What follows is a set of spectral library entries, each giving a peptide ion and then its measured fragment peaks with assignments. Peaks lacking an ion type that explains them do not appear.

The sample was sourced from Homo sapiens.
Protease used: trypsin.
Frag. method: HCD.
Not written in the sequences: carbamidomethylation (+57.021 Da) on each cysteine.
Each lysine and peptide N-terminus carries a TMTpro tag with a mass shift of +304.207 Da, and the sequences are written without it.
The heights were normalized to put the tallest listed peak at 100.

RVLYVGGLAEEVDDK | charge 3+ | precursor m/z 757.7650
136.075 / 7 = Imm-Y; 305.214 / 12 = tag ion; 451.319 / 100 = y1; 525.325 / 4 = b7^2+; 566.346 / 7 = y2; 581.866 / 9 = b8^2+; 617.384 / 8 = b9^2+; 681.372 / 14 = y3; 681.906 / 10 = b10^2+; 746.427 / 13 = b11^2+
780.439 / 9 = y4; 853.476 / 11 = b13^2+; 1049.640 / 4 = b7
Assignment confidence: near certain

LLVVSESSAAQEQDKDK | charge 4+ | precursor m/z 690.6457
189.087 / 7 = int(SE-28); 199.071 / 9 = int(SE-18); 217.081 / 11 = int(SE); 305.213 / 24 = tag ion; 390.302 / 6 = a1; 418.297 / 27 = b1; 451.318 / 36 = y1; 499.827 / 11 = y3^2+; 531.381 / 65 = b2; 557.340 / 13 = y4^2+
566.345 / 14 = y2; 602.455 / 5 = a3; 612.856 / 5 = y5-17^2+; 621.370 / 16 = y5^2+; 630.449 / 100 = b3; 685.891 / 26 = y6^2+; 729.517 / 51 = b4; 740.914 / 5 = y7-18^2+; 741.406 / 12 = y7-17^2+; 749.919 / 19 = y7^2+
785.438 / 26 = y8^2+; 798.538 / 14 = b5-18; 816.549 / 15 = b5; 820.956 / 12 = y9^2+; 864.473 / 9 = y10^2+; 907.987 / 14 = y11^2+; 945.590 / 7 = b6; 1016.025 / 5 = y13^2+; 1101.645 / 4 = b8-18; 1223.714 / 10 = y5-18
Assignment confidence: near certain

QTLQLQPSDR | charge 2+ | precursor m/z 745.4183
158.092 / 17 = y1-17; 175.119 / 100 = y1; 305.213 / 53 = tag ion; 433.272 / 38 = b1; 457.202 / 27 = y4-17; 474.229 / 23 = y4; 534.320 / 20 = b2; 715.379 / 41 = y6; 736.906 / 14 = precursor-17^2+; 775.461 / 32 = b4
888.546 / 19 = b5; 1016.605 / 24 = b6; 1057.561 / 30 = y9
Assignment confidence: near certain